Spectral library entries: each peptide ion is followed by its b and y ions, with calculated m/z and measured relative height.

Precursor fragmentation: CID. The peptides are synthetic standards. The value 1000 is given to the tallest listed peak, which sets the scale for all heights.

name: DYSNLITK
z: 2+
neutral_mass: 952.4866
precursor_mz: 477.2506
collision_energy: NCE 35
peaks:
  147.113: 30  # y1+
  248.160: 110  # y2+
  279.098: 310  # b2+
  338.205: 20  # y6++
  361.245: 50  # y3+
  366.130: 50  # b3+
  419.737: 70  # y7++
  588.372: 90  # y5+
  593.257: 50  # b5+
  675.404: 1000  # y6+
  706.341: 70  # b6+
  807.388: 40  # b7+

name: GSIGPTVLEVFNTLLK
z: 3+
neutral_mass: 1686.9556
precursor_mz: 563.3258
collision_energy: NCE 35
peaks:
  187.144: 21  # y3++
  258.145: 54  # b3+
  260.197: 86  # y2+
  294.689: 21  # y5++
  315.166: 86  # b4+
  368.224: 237  # y6++
  373.281: 43  # y3+
  412.219: 32  # b5+
  417.758: 419  # y7++
  474.329: 204  # y4+
  482.279: 269  # y8++
  513.267: 86  # b6+
  538.821: 538  # y9++
  588.372: 462  # y5+
  612.335: 172  # b7+
  638.879: 21  # y11++
  687.406: 204  # y12++
  715.916: 247  # y13++
  725.419: 140  # b8+
  735.440: 1000  # y6+
  772.458: 172  # y14++
  834.508: 312  # y7+
  854.462: 151  # b9+
  953.530: 75  # b10+
  963.551: 97  # y8+
  1076.635: 11  # y9+
  1100.599: 11  # b11+

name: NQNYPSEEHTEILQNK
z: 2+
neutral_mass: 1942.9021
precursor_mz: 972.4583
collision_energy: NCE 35
peaks:
  357.152: 90  # b3+
  389.214: 40  # y3+
  502.298: 160  # y4+
  520.215: 250  # b4+
  615.382: 90  # y5+
  664.328: 10  # y11++
  704.300: 40  # b6+
  712.854: 150  # y12++
  744.425: 80  # y6+
  794.386: 110  # y13++
  833.342: 40  # b7+
  842.384: 70  # b14++
  845.473: 110  # y7+
  851.408: 290  # y14++
  899.406: 60  # b15++
  915.437: 40  # y15++
  962.385: 20  # b8+
  982.532: 90  # y8+
  1099.444: 70  # b9+
  1111.574: 120  # y9+
  1200.492: 50  # b10+
  1240.617: 40  # y10+
  1327.649: 60  # y11+
  1329.534: 90  # b11+
  1424.702: 1000  # y12+
  1442.618: 180  # b12+
  1555.702: 110  # b13+
  1587.765: 110  # y13+
  1683.761: 70  # b14+
  1701.808: 50  # y14+

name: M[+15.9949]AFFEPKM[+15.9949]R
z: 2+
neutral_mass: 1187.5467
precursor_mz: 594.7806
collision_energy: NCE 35
peaks:
  219.080: 200  # b2+
  366.148: 533  # b3+
  485.744: 667  # y7++
  513.217: 133  # b4+
  521.263: 67  # y8++
  547.302: 1000  # y4+
  642.259: 267  # b5+
  676.345: 400  # y5+
  823.413: 733  # y6+
  970.482: 267  # y7+

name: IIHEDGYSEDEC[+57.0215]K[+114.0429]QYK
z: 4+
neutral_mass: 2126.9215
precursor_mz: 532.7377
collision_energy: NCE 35
peaks:
  227.175: 40  # b2+
  247.142: 10  # b4++
  304.656: 50  # b5++
  310.176: 100  # y2+
  333.166: 20  # b6++
  340.690: 40  # y4++
  364.234: 150  # b3+
  405.177: 20  # y8+++
  414.698: 60  # b7++
  420.705: 170  # y5++
  434.187: 350  # y9+++
  438.235: 80  # y3+
  458.214: 50  # b8++
  485.227: 150  # y6++
  488.542: 110  # y10+++
  493.277: 30  # b4+
  507.549: 50  # y11+++
  522.735: 30  # b9++
  542.740: 150  # y7++
  564.239: 20  # b13+++
  580.249: 150  # b10++
  588.905: 10  # y13+++
  607.261: 240  # y8++
  608.304: 100  # b5+
  634.592: 480  # y14+++
  644.770: 40  # b11++
  650.777: 1000  # y9++
  661.279: 30  # b15+++
  665.325: 180  # b6+
  672.286: 920  # y15+++
  680.373: 80  # y4+
  724.785: 30  # b12++
  732.309: 130  # y10++
  760.820: 60  # y11++
  818.333: 20  # y12++
  828.389: 170  # b7+
  840.403: 60  # y5+
  845.854: 20  # b13++
  882.854: 30  # y13++
  909.884: 60  # b14++
  915.421: 20  # b8+
  969.446: 10  # y6+
  991.415: 10  # b15++
  1084.473: 20  # y7+

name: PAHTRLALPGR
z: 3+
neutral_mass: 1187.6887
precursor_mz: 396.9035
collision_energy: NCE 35
peaks:
  165.100: 30  # y3++
  169.097: 110  # b2+
  175.119: 40  # y1+
  221.642: 10  # y4++
  232.140: 10  # y2+
  282.156: 60  # b5++
  306.156: 40  # b3+
  329.193: 260  # y3+
  338.698: 90  # b6++
  374.217: 200  # b7++
  430.759: 150  # b8++
  442.277: 350  # y4+
  507.796: 10  # b10++
  510.807: 1000  # y9++
  513.314: 70  # y5+
  546.325: 380  # y10++
  626.398: 30  # y6+
  747.426: 20  # b7+
  860.510: 10  # b8+

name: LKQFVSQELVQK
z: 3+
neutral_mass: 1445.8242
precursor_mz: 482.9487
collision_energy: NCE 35
peaks:
  147.113: 50  # y1+
  242.186: 110  # b2+
  244.166: 10  # y4++
  259.160: 20  # b4++
  275.171: 120  # y2+
  308.687: 180  # y5++
  352.211: 80  # b6++
  370.245: 40  # b3+
  372.716: 130  # y6++
  374.240: 320  # y3+
  416.232: 930  # y7++
  465.766: 130  # y8++
  487.324: 40  # y4+
  517.313: 130  # b4+
  537.303: 110  # b9++
  539.301: 70  # y9++
  586.837: 90  # b10++
  603.330: 1000  # y10++
  616.366: 940  # y5+
  650.867: 250  # b11++
  667.377: 220  # y11++
  703.414: 130  # b6+
  744.425: 220  # y6+
  831.457: 330  # y7+
  960.515: 20  # b8+

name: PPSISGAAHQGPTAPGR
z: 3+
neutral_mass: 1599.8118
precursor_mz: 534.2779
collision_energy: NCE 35
peaks:
  195.113: 20  # b2+
  282.145: 20  # b3+
  299.669: 70  # y6++
  329.193: 170  # y3+
  392.209: 120  # y8++
  395.229: 30  # b4+
  400.230: 60  # y4+
  409.711: 230  # b9++
  460.738: 80  # y9++
  473.741: 690  # b10++
  482.261: 20  # b5+
  496.257: 150  # y10++
  501.278: 30  # y5+
  502.251: 1000  # b11++
  550.778: 10  # b12++
  560.286: 60  # y12++
  598.331: 390  # y6+
  601.302: 20  # b13++
  603.802: 220  # y13++
  610.320: 20  # b7+
  636.820: 20  # b14++
  655.352: 800  # y7+
  660.344: 60  # y14++
  681.357: 170  # b8+
  703.860: 160  # y15++
  713.857: 20  # b16++
  752.387: 430  # y16++
  783.411: 180  # y8+
  818.416: 370  # b9+

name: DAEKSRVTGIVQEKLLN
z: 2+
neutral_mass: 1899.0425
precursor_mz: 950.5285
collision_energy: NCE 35
peaks:
  487.324: 20  # y4+
  616.366: 10  # y5+
  687.342: 20  # b6+
  707.370: 40  # b13++
  728.928: 30  # y13++
  744.425: 20  # y6+
  771.418: 120  # b14++
  786.410: 30  # b7+
  792.975: 100  # y14++
  827.960: 290  # b15++
  843.493: 50  # y7+
  857.497: 10  # y15++
  884.502: 1000  # b16++
  887.458: 40  # b8+
  893.015: 190  # y16++
  1013.599: 20  # y9+
  1057.564: 120  # b10+
  1114.647: 10  # y10+
  1156.632: 120  # b11+
  1284.691: 60  # b12+
  1413.733: 60  # b13+

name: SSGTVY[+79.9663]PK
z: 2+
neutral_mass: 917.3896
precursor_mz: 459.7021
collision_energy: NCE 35
peaks:
  147.113: 150  # y1+
  175.071: 340  # b2+
  232.093: 40  # b3+
  244.166: 240  # y2+
  293.635: 30  # y4++
  333.140: 230  # b4+
  344.159: 40  # y5++
  372.670: 170  # y6++
  416.186: 160  # y7++
  432.209: 360  # b5+
  487.195: 400  # y3+
  586.264: 590  # y4+
  675.239: 180  # b6+
  687.311: 180  # y5+
  744.333: 1000  # y6+
  772.291: 90  # b7+
  831.365: 30  # y7+